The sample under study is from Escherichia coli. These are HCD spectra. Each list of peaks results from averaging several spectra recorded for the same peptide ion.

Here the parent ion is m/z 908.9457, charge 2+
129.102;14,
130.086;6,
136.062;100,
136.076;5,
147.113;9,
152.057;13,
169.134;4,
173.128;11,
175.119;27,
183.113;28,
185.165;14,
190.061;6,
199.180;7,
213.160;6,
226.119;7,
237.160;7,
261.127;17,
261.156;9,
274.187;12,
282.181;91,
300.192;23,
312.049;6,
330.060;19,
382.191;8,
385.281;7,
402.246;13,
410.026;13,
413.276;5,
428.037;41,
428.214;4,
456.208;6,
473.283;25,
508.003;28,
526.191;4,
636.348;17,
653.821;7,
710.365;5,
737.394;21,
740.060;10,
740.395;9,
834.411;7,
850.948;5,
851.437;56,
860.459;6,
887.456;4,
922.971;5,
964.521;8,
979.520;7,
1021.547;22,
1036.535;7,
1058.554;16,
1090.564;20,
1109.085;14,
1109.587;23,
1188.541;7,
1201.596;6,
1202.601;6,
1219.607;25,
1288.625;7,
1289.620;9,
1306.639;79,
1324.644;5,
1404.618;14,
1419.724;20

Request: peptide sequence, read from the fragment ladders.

The precursor appears at m/z 908.9457 with charge 2+; its neutral mass is 1815.877 Da.

y ladder (C-terminus first), start = water + proton (19.018):
y1 175.119: +156.101 = R
y2 274.187: +99.068 = V
y3 402.246: +128.059 = Q
y4 473.283: +71.037 = A
y5 636.348: +163.065 = Y
y6 737.394: +101.046 = T
y7 851.437: +114.043 = N
y8 964.521: +113.084 = L/I
y9 1021.547: +57.026 = G
y10 1188.541: +166.994 = S(+79.97)
y12 1404.618: +216.077 = possibly C + L/I, or D + T, or E + S
Going from the last y ion to the whole peptide (MH+): 412.27 = unidentified residues

b series from the N-terminal end, starting value H+ (1.007):
b(n) 300.192: +299.185 = unidentified residues
b(n) 413.276: +113.084 = L/I

That gives <gap 299.185>L<gap 216.077>S[Phospho]GLNTYAQVR; these steps do not settle the rest. Read L as L or I.

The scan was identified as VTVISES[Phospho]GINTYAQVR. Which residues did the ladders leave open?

The gap of 299.185 is VTV, calculated 299.185.
The gap of 216.077 is SE, calculated 216.075.
Whole peptide: calculated 1815.877 Da, measured 1815.877.

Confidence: very high, 99%
Fragment annotation: y(1)+ at 175.12 | y(2)+ at 274.19 | y(3)+ at 402.25 | y(4)+ at 473.28 | y(5)+ at 636.35 | y(6)+ at 737.39 | y(7)+ at 851.44 | y(8)+ at 964.52 | y(9)+ at 1021.55 | y(10)+ at 1188.54 | y(12)+ at 1404.62 | b(3)+ at 300.19 | b(4)+ at 413.28 | y(7)-NH3+ at 834.41 | y(10)-H3PO4+ at 1090.56 | y(11)-H3PO4+ at 1219.61 | y(12)-H3PO4+ at 1306.64 | y(12)-H3PO4++ at 653.82 | y(13)-H3PO4+ at 1419.72 | y(13)-H3PO4++ at 710.37 | b(2)-H2O+ at 183.11 | b(3)-H2O+ at 282.18 | a(2)+ at 173.13 | a(4)+ at 385.28 | int VI-CO at 185.17 | int VI at 213.16 | Y immonium at 136.08